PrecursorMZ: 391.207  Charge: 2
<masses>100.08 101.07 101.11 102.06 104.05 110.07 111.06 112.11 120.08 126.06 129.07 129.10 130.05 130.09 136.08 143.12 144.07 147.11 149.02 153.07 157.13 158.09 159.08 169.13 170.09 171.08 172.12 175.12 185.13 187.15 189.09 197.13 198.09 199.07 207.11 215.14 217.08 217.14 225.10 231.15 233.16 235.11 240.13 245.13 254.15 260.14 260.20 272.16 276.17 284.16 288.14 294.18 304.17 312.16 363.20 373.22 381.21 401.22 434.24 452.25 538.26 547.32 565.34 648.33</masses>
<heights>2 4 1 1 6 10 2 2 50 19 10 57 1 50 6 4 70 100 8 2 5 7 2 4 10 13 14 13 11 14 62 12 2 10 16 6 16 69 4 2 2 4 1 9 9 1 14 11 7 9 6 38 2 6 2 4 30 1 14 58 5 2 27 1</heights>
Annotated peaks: 147.11: y1 +K, 294.18: y2 +F, 381.21: y3 +S, 452.25: y4 +A, 565.34: y5 +I, 217.08: b2 +DT, 129.10: y1-H2O, 130.09: y1-NH3, 276.17: y2-H2O, 363.20: y3-H2O, 434.24: y4-H2O, 547.32: y5-H2O, 199.07: b2-H2O, 312.16: b3-H2O, 189.09: a2, 157.13: internal IA-CO, 159.08: internal AS, 185.13: internal IA, 187.15: internal TI-CO, 197.13: internal TI-H2O, 207.11: internal SF-CO, 215.14: internal TI, 235.11: internal SF, 254.15: internal IAS-H2O, 272.16: internal IAS, 101.11: imm. K, 120.08: imm. F
Candidates:
  DTIASFK (confidence 99%)
Explained intensity: 64% | Bonds covered: 5 of 6 | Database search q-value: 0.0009 | From protein: ATP synthase subunit beta, mitochondrial (atp-2, P23704) | Position in protein: 474-480 | Taxon: Neurospora crassa | Measured neutral mass: 780.399 Da | Order taken from the database: D1-T2

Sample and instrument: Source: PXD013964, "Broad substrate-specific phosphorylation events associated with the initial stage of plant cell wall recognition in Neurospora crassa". Source organism: Neurospora crassa. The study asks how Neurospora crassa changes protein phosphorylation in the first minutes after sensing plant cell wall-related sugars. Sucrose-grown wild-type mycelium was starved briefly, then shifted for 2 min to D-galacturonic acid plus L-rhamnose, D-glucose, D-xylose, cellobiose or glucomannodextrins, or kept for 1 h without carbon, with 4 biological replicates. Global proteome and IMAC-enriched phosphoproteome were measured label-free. The peptides result from digestion with trypsin. The spectra were recorded on Q Exactive.